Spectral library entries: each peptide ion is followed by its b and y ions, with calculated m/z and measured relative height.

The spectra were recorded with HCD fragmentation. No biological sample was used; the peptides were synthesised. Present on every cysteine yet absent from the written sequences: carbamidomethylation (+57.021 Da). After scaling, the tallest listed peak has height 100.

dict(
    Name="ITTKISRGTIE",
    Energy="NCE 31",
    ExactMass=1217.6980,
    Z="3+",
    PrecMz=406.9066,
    Mz=[148.06,215.14,261.14,400.75,429.26,444.28,452.27,479.79,502.79,536.33,553.31,575.31,662.35,775.43,857.52,903.53,958.57],
    y=[100,21,5,2,8,13,33,37,19,6,48,3,34,54,11,16,18],
    label=["y1","b2","y2","b7^2+","b8^2+","b4","y8^2+","b9^2+","y9^2+","b10^2+","y10^2+","y5","y6","y7","b8","y8","b9"]
)

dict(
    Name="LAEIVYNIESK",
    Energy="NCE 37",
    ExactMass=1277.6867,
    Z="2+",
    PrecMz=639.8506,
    Mz=[147.11,185.13,234.14,314.17,363.19,427.26,476.27,590.31,753.38,803.43,852.45,965.53,1094.57,1165.61],
    y=[7,100,30,75,22,6,22,27,56,2,40,13,9,5],
    label=["y1","b2","y2","b3","y3","b4","y4","y5","y6","b7","y7","y8","y9","y10"]
)

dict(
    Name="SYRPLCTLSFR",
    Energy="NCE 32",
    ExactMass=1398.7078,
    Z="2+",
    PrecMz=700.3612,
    Mz=[175.12,251.10,322.19,389.19,392.19,407.20,409.22,439.71,497.26,522.30,539.77,575.31,617.34,623.35,656.85,777.37,783.38,878.42,896.47,991.50,993.52,1078.54,1225.60],
    y=[42,15,8,3,8,48,6,4,14,3,1,5,6,8,2,5,18,9,8,13,100,13,8],
    label=["y1","b2","y2","b6^2+","y6^2+","b3","y3","b7^2+","y8^2+","y4","b9^2+","y9^2+","b5","y5","y10^2+","b6","y6","b7","y7","b8","y8","b9","b10"]
)

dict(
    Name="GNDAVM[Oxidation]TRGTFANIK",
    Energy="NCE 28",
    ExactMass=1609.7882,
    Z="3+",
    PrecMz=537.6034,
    Mz=[147.11,172.07,260.20,287.10,358.14,453.76,504.29,577.80,592.35,627.34,662.86,720.37,750.41],
    y=[9,23,3,17,3,4,16,70,3,100,54,81,4],
    label=["y1","b2","y2","b3","b4","y8^2+","y9^2+","y10^2+","y5","y11^2+","y12^2+","y13^2+","y7"]
)

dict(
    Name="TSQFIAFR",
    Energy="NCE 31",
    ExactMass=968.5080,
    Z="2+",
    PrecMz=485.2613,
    Mz=[175.12,189.09,253.66,317.15,322.19,393.22,464.21,506.31,653.38,781.44,868.47],
    y=[14,17,2,6,14,50,5,54,100,51,12],
    label=["y1","b2","y4^2+","b3","y2","y3","b4","y4","y5","y6","y7"]
)

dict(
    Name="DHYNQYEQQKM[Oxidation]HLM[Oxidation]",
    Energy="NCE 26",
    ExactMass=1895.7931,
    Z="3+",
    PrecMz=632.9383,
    Mz=[166.05,253.09,279.14,416.16,474.23,658.26,741.33,809.84,822.86,866.38],
    y=[33,100,11,11,11,22,44,33,100,22],
    label=["y1","b2","y2","b3","y7^2+","b5","y11^2+","b12^2+","y12^2+","b13^2+"]
)